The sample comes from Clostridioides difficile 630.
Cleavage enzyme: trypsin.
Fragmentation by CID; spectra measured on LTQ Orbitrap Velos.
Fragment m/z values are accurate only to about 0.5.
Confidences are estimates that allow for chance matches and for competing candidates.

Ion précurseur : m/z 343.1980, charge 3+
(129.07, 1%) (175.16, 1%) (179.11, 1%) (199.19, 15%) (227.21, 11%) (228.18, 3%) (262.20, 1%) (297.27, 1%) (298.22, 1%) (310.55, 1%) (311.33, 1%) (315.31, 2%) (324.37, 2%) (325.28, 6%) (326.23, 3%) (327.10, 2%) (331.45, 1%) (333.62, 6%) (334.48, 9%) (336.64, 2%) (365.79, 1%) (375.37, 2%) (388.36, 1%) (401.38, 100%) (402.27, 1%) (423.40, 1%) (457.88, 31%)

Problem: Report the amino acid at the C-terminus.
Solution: Lysine, symbol K.

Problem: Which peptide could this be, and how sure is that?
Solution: {"LLAEKDNPK": "95%"}

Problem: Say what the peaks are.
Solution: 199.19 -> a(2), 227.21 -> b(2), 401.38 -> y(7)²⁺, 457.88 -> y(8)²⁺